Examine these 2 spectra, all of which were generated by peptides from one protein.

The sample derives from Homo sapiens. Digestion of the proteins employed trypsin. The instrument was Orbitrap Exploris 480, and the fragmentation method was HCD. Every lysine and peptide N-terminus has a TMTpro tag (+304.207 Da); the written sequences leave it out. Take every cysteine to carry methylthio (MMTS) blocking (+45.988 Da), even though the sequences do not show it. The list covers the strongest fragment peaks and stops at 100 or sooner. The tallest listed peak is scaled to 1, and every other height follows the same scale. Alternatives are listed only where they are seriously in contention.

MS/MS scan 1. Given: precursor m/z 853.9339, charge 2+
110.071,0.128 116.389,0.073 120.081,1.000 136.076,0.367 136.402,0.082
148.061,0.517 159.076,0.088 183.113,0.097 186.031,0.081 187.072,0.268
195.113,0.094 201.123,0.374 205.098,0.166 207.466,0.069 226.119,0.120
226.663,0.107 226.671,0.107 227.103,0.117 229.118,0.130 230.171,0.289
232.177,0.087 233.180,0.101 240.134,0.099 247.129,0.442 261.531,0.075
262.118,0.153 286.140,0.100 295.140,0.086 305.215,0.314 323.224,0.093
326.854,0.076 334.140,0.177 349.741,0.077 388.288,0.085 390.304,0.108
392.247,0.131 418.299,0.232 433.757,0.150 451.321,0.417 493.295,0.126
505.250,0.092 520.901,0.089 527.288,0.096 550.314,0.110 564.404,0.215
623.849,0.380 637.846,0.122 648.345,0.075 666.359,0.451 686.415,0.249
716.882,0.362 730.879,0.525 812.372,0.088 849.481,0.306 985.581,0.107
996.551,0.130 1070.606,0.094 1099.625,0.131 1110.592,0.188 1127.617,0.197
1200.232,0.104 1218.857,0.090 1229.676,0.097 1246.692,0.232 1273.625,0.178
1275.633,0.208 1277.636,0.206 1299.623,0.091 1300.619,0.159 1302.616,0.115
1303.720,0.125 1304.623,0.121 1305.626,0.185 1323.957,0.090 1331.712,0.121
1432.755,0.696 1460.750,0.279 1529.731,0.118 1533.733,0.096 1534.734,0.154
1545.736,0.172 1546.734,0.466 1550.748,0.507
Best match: IREYFGGFGEVE
Estimated confidence: 0.99
Close rivals: none
Annotation: 148.061 [y1] | 247.129 [y2] | 418.299 [b1] | 1070.606 [b6] | 1127.617 [b7] | 637.846 [b8++] | 1331.712 [b9] | 666.359 [b9++] | 1460.750 [b10] | 730.879 [b10++] | 229.118 [y2-H2O] | 686.415 [b3-NH3] | 849.481 [b4-NH3] | 996.551 [b5-NH3] | 527.288 [b6-NH3++] | 1110.592 [b7-NH3] | 390.304 [a1] | 1099.625 [a7] | 1303.720 [a9] | 1432.755 [a10] | 262.118 [internal FGG] | 286.140 [internal GEV] | 334.140 [internal FGE] | 120.081 [immonium F] | 136.076 [immonium Y] | 305.215 [intact tag]

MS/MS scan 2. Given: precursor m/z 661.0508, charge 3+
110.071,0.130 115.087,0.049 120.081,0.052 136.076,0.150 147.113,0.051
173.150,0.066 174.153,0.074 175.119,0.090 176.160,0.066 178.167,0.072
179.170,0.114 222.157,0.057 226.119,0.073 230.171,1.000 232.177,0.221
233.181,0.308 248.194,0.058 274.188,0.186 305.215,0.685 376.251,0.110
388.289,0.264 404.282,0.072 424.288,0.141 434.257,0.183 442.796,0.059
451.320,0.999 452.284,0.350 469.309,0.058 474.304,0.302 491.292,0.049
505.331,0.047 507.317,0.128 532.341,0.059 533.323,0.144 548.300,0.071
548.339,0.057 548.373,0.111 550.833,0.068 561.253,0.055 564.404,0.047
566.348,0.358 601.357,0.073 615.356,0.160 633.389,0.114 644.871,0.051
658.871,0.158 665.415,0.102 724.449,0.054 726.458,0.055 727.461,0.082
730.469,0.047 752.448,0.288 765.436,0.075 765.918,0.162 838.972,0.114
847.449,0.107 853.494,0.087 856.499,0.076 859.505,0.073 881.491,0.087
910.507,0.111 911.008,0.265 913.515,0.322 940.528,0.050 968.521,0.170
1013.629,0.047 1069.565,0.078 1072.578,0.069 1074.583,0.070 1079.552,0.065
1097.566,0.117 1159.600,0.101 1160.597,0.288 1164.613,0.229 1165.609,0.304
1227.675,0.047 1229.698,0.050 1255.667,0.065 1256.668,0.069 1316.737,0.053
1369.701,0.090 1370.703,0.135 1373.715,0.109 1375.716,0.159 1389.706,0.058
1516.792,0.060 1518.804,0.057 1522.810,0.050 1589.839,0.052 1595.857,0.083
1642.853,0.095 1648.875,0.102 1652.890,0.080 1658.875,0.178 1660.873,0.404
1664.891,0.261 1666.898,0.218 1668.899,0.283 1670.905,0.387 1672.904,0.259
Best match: FKESESVDK
Estimated confidence: 0.99
Close rivals: none
Annotation: 451.320 [y1] | 566.348 [y2] | 665.415 [y3] | 752.448 [y4] | 881.491 [y5] | 968.521 [y6] | 1097.566 [y7] | 765.436 [y8++] | 452.284 [b1] | 442.796 [b2++] | 1013.629 [b3] | 507.317 [b3++] | 550.833 [b4++] | 1229.698 [b5] | 615.356 [b5++] | 1316.737 [b6] | 658.871 [b6++] | 765.918 [b8++] | 548.339 [y2-H2O] | 1079.552 [y7-H2O] | 424.288 [a1] | 120.081 [immonium F] | 305.215 [intact tag]

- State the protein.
  Heterogeneous nuclear ribonucleoprotein D0 (HNRNPD, Q14103).

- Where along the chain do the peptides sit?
  FKESESVDK (145-153), IREYFGGFGEVE (198-209).

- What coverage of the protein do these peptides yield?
  The coverage comes to 21 of 355 residues, or 6%.